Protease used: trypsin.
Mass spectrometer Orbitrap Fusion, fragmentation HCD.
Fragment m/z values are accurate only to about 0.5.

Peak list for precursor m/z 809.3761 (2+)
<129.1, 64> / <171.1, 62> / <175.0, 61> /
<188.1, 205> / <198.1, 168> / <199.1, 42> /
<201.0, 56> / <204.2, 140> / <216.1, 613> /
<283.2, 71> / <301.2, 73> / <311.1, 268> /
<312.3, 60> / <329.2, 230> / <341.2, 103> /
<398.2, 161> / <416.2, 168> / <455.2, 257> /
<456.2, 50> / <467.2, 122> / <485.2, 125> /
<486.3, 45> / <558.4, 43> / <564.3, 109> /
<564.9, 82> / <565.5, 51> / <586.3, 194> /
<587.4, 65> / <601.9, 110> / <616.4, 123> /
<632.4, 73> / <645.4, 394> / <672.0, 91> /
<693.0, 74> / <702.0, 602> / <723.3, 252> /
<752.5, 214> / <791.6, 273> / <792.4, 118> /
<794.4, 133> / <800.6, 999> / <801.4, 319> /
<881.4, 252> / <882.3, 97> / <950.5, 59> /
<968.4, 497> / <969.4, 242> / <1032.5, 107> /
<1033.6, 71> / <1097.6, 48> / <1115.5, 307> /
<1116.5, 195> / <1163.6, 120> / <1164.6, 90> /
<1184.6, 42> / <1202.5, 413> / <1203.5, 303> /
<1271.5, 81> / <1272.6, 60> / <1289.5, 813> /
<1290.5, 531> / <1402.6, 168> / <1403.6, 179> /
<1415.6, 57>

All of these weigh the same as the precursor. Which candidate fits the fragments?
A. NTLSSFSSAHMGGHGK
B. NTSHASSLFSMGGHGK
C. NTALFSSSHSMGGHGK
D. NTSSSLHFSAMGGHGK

Best fit: A

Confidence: confident
Peak labels: 204.2 (y2), 341.2 (y3), 398.2 (y4), 455.2 (y5), 586.3 (y6), 723.3 (y7), 794.4 (y8), 881.4 (y9), 968.4 (y10), 1115.5 (y11), 558.4 (y11²⁺), 1202.5 (y12), 1289.5 (y13), 645.4 (y13²⁺), 1402.6 (y14), 702.0 (y14²⁺), 752.5 (y15²⁺), 216.1 (b2), 329.2 (b3), 416.2 (b4), 1032.5 (b10), 1163.6 (b11), 129.1 (y1-H2O), 950.5 (y10-H2O), 1097.6 (y11-H2O), 1184.6 (y12-H2O), 1271.5 (y13-H2O), 198.1 (b2-H2O), 311.1 (b3-H2O), 485.2 (b5-H2O), 632.4 (b6-H2O), 188.1 (a2), 301.2 (a3), 601.9 (y12²⁺ or b12-H2O²⁺), 800.6 (p-H2O²⁺), 456.2 (y5 isotope), 587.4 (y6 isotope), 882.3 (y9 isotope), 969.4 (y10 isotope), 1033.6 (b10 isotope), 1116.5 (y11 isotope), 1164.6 (b11 isotope), 1203.5 (y12 isotope), 1290.5 (y13 isotope), 1403.6 (y14 isotope)